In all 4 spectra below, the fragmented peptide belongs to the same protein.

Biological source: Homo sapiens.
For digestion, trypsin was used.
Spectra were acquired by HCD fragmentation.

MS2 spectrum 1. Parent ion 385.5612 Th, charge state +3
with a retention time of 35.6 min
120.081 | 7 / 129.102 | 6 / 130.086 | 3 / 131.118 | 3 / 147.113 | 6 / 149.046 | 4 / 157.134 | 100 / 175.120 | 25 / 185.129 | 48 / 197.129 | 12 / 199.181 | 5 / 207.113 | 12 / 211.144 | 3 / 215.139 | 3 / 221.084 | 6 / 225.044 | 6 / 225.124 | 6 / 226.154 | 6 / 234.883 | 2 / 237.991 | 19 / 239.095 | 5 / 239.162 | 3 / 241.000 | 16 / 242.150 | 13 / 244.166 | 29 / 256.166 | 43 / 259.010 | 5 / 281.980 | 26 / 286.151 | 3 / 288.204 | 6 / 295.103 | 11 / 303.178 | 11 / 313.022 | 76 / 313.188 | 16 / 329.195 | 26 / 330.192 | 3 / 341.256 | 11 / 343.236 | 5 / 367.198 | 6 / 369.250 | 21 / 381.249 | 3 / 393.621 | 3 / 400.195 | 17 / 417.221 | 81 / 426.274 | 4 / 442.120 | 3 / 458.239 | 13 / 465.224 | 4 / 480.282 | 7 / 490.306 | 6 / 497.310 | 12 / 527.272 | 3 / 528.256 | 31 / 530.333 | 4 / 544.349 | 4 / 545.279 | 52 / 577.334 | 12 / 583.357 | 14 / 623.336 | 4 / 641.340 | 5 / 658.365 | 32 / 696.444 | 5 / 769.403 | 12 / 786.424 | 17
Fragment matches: y_1 = 175.120 | y_2 = 303.178 | y_3 = 417.221 | y_4 = 545.279 | y_5 = 658.365 | y_6 = 786.424 | b_2 = 185.129 | b_3 = 256.166 | b_4 = 369.250 | b_5 = 497.310 | y_2-NH3 = 286.151 | y_3-NH3 = 400.195 | y_4-H2O = 527.272 | y_4-NH3 = 528.256 | y_5-NH3 = 641.340 | y_6-NH3 = 769.403 | b_5-NH3 = 480.282 | a_2 = 157.134 | a_4 = 341.256 | int. LQ = 242.150 | int. ALQ = 313.188 | int. LALQ = 426.274
Call: ALALQLQNQR (very strong, 99%)

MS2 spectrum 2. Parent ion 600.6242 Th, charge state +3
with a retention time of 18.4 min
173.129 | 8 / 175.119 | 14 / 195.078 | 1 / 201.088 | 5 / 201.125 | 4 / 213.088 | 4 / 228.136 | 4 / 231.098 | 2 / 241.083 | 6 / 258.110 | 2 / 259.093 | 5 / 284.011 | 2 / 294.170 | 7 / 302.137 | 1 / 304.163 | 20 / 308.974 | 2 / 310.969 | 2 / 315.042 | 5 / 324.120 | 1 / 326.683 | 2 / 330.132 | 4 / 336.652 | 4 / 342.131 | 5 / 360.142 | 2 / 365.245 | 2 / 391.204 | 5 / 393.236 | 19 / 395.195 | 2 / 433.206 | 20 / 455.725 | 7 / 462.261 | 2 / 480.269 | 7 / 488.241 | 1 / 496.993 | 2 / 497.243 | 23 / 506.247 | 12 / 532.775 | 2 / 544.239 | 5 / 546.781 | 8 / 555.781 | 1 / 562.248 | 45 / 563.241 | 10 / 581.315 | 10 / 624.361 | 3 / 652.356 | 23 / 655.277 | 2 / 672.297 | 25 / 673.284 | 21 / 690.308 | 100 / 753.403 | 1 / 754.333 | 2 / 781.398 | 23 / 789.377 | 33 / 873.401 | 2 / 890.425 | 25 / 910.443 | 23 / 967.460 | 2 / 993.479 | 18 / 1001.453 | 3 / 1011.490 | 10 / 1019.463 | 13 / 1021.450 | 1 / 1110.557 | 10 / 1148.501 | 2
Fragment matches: y_1 = 175.119 | y_2 = 304.163 | y_3 = 433.206 | y_4 = 562.248 | y_5 = 690.308 | y_6 = 789.377 | y_6²⁺ = 395.195 | y_7 = 890.425 | y_8 = 1019.463 | y_9 = 1148.501 | b_2 = 294.170 | b_3 = 393.236 | b_4 = 480.269 | b_5 = 581.315 | b_6 = 652.356 | b_6²⁺ = 326.683 | b_7 = 781.398 | b_7²⁺ = 391.204 | b_8 = 910.443 | b_8²⁺ = 455.725 | b_9 = 1011.490 | b_9²⁺ = 506.247 | b_10 = 1110.557 | b_10²⁺ = 555.781 | y_4-H2O = 544.239 | y_5-H2O = 672.297 | y_5-NH3 = 673.284 | y_5-H2O²⁺ = 336.652 | y_7-NH3 = 873.401 | y_8-H2O = 1001.453 | b_4-H2O = 462.261 | b_9-H2O = 993.479 | b_9-H2O²⁺ = 497.243 | b_10-H2O²⁺ = 546.781 | a_3 = 365.245 | a_6 = 624.361 | a_7 = 753.403 | int. TV-CO = 173.129 | int. AE = 201.088 | int. TV = 201.125 | int. ET-H2O = 213.088 | int. VQ = 228.136 | int. ET = 231.098 | int. EE-H2O = 241.083 | int. QE = 258.110 | int. EE = 259.093 | int. TAE = 302.137 | int. AEE = 330.132 | int. EET-H2O = 342.131 | int. EET = 360.142
Call: RHVSTAEETVQEEER (very strong, 99%)

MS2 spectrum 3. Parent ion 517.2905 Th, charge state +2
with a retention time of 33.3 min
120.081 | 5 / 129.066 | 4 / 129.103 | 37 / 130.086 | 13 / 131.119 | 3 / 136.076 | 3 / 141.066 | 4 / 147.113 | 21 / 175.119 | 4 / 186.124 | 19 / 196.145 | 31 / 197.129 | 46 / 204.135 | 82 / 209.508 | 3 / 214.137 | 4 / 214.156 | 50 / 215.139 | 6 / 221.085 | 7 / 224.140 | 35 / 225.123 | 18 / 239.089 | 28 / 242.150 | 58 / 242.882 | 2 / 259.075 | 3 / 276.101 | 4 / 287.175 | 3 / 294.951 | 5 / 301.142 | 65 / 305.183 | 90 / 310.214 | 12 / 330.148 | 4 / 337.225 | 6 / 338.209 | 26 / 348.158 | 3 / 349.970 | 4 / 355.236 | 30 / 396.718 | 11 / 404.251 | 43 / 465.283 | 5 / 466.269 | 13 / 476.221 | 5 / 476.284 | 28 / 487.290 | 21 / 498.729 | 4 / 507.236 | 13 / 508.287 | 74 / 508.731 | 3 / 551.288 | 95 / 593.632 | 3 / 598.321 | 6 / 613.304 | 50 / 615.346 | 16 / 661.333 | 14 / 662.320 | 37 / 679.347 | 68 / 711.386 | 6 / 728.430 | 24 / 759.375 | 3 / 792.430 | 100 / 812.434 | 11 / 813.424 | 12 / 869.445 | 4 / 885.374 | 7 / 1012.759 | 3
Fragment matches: y_1 = 147.113 | y_2 = 204.135 | y_3 = 305.183 | y_4 = 404.251 | y_5 = 551.288 | y_6 = 679.347 | y_7 = 792.430 | y_7²⁺ = 396.718 | b_2 = 242.150 | b_3 = 355.236 | y_1-H2O = 129.103 | y_1-NH3 = 130.086 | y_2-H2O = 186.124 | y_3-H2O = 287.175 | y_5-CH4SO = 487.290 | y_6-CH4SO = 615.346 | y_6-H2O = 661.333 | y_6-NH3 = 662.320 | y_7-CH4SO = 728.430 | b_2-H2O = 224.140 | b_2-NH3 = 225.123 | b_3-H2O = 337.225 | b_3-NH3 = 338.209 | b_4-H2O = 465.283 | b_4-NH3 = 466.269 | b_5-NH3 = 613.304 | b_6-H2O = 711.386 | b_7-H2O = 812.434 | b_7-NH3 = 813.424 | a_2 = 214.156 | precursor-H2O²⁺ = 508.287 | int. QM[Oxidation] = 276.101 | int. M[Oxidation]VT-H2O = 330.148 | int. M[Oxidation]VT = 348.158 | int. QM[Oxidation]VT = 476.221
Call: QLLQM[Oxidation]VTGK (very strong, 99%)

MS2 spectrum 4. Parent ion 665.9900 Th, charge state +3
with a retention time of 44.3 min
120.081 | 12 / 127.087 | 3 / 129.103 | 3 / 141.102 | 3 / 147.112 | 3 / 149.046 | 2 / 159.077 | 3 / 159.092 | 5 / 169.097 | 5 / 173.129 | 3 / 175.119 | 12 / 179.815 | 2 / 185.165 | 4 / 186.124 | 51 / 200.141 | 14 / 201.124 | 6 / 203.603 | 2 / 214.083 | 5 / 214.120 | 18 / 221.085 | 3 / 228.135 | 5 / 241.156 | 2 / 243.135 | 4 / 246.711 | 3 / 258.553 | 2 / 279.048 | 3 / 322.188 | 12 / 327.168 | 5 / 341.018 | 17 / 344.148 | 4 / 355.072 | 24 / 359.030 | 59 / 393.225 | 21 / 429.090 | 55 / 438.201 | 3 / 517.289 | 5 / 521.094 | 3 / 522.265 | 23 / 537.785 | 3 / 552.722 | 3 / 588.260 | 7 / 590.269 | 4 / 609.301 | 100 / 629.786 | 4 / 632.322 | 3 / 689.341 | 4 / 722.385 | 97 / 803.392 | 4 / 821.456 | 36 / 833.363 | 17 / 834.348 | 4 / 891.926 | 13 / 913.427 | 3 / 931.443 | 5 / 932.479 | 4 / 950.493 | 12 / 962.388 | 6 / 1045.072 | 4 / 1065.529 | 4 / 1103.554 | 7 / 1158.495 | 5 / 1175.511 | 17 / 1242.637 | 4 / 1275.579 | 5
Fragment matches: y_1 = 175.119 | y_2 = 322.188 | y_3 = 393.225 | y_4 = 522.265 | y_5 = 609.301 | y_6 = 722.385 | y_7 = 821.456 | y_8 = 950.493 | y_9 = 1065.529 | y_15²⁺ = 891.926 | b_2 = 214.120 | b_4 = 517.289 | b_5 = 632.322 | b_6 = 689.341 | b_8 = 931.443 | b_10 = 1175.511 | b_10²⁺ = 588.260 | y_8-H2O = 932.479 | b_8-H2O = 913.427 | b_10-NH3 = 1158.495 | a_2 = 186.124 | int. LS-CO = 173.129 | int. LS = 201.124 | int. DEV = 344.148 | imm(F) = 120.081
Call: NVFRN[Deamidated]GNQDEVLSEAFR (very strong, 99%)

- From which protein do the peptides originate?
  Sentrin-specific protease 1 (SENP1, Q9P0U3).

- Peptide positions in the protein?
  RHVSTAEETVQEEER (177-191), QLLQMVTGK (196-204), ALALQLQNQR (365-374), NVFRNGNQDEVLSEAFR (433-449).

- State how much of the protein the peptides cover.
  Together they cover 51 out of 644 residues (8%).